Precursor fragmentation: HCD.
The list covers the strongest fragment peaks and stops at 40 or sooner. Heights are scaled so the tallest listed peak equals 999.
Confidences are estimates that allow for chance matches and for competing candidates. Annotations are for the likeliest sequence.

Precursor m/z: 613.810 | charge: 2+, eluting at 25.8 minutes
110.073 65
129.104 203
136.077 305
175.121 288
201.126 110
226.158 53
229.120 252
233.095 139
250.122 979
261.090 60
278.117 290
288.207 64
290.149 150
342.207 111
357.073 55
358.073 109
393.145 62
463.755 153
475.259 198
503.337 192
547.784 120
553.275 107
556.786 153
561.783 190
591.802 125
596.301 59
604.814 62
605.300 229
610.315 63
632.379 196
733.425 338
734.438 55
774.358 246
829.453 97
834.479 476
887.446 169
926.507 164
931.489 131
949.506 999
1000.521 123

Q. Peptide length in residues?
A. 10 residues.

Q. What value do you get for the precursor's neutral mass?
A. The expression (m/z − 1.00728) × 2 evaluates to 1225.605 Da.

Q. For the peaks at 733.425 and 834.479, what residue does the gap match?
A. The residue matching the gap of 101.054 is threonine (T), residue mass 101.048.

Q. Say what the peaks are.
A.
175.12,y(1) +R
288.21,y(2) +L
503.34,y(4) +SK
632.38,y(5) +E
733.43,y(6) +T
834.48,y(7) +T
949.51,y(8) +D
475.26,y(8)++
556.79,y(9)++ +Y
278.12,b(2) +NY
393.15,b(3) +D
931.49,y(8)-H2O
547.78,y(9)-H2O++
261.09,b(2)-NH3
250.12,a(2)
605.30,precursor-NH3++
136.08,immonium Y

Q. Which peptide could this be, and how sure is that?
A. NYDTTESKLR
Reliability: 99%
Alternatives: none found

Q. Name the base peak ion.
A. m/z: 949.506 | Ion: y(8) | Description: the last 8 residues (DTTESKLR), charge 1+

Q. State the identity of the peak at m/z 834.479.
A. The ion y(7) accounts for m/z 834.479: the last 7 residues (TTESKLR), charge 1+.

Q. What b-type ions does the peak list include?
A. b2 and b3.